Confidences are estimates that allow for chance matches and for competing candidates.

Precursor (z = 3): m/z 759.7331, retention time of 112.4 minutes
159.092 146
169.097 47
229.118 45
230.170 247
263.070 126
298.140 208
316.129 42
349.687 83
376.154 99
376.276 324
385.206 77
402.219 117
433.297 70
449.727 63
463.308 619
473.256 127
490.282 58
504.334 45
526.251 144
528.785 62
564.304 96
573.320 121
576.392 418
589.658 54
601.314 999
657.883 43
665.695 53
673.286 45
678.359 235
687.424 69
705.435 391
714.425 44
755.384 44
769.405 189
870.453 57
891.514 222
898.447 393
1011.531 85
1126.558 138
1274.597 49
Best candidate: [+229.1629]-GDAQPAEIDM[+15.9949]LWEISK[+229.1629]
Probability: 99%
Intensity explained: 83%
Backbone bonds with an ion: 12 of 15
Protein's organism: Drosophila melanogaster
Residues whose order the peaks leave open: G1-D2, P5-A6, M10-L11
Matched peaks: 159.092 is W immonium | 169.097 is internal PA | 229.118 is internal ID | 230.170 is whole tag | 263.070 is internal DM[+15.9949] | 298.140 is internal PAE | 316.129 is internal WE | 376.154 is internal IDM[+15.9949] | 376.276 is y1 | 402.219 is b2 | 463.308 is y2 | 473.256 is b3 | 526.251 is internal PAEID | 573.320 is a4 | 576.392 is y3 | 601.314 is b4 | 673.286 is internal PAEIDM[+15.9949] | 687.424 is y4-H2O | 705.435 is y4 | 769.405 is b6 | 870.453 is a7 | 891.514 is y5 | 898.447 is b7 | 1011.531 is b8 | 1126.558 is b9

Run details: The sample was sourced from Drosophila melanogaster. Sample conditions: run type: fraction series; strain: w1118; material: thorax (skeletal muscle), male; mixed conditions: age 1 week and 8 weeks; fraction: 13. Digestion enzyme: trypsin. How were the spectra acquired? On Orbitrap Fusion, using HCD.